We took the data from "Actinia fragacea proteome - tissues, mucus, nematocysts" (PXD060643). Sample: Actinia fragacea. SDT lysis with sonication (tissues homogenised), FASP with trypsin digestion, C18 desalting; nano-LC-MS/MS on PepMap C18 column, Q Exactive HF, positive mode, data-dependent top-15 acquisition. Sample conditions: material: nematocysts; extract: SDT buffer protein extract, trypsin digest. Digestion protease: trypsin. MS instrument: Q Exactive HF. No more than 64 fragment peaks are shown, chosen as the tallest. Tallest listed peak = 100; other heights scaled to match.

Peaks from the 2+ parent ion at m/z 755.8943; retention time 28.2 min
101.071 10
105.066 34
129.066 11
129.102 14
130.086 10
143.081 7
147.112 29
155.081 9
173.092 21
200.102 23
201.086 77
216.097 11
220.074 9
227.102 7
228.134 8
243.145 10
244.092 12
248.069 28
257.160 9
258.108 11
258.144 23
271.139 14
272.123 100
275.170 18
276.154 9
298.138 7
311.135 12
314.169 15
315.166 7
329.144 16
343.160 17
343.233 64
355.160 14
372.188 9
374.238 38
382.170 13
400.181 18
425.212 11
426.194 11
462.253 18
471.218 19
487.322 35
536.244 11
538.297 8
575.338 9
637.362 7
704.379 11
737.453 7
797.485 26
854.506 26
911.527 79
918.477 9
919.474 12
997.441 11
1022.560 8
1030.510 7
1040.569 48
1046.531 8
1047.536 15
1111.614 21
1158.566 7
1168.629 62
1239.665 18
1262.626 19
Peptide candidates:
- AEAAGAEGGPNVIVQK [99%]
PTMs: none
Elemental formula: C64H107N19O23
Bonds covered: 12 of 15
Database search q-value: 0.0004
Protein match: Rho GDP-dissociation inhibitor 3 (LOC116295375, A0A6P8HUR1)
Residues: 55-70
Termini: one end was not made by the enzyme
Fragment ions: 101.071: imm Q, 129.066: AG internal, 129.102: y1-H2O, 130.086: y1-NH3, 143.081: AA internal, 147.112: y1, 155.081: GP internal, 173.092: a2, 200.102: AAG internal, 201.086: b2, 228.134: VQ internal, 244.092: EGG internal, 257.160: y2-H2O, 258.108: GAE internal, 258.144: y2-NH3, 271.139: AAGA internal, 272.123: b3, 275.170: y2, 315.166: a4, 329.144: EAAG internal, 343.160: b4, 372.188: a5, 374.238: y3, 382.170: b5-H2O, 400.181: b5, 471.218: b6, 487.322: y4, 797.485: y7, 854.506: y8, 911.527: y9, 1022.560: y10-H2O, 1040.569: y10, 1111.614: y11, 1168.629: y12, 1239.665: y13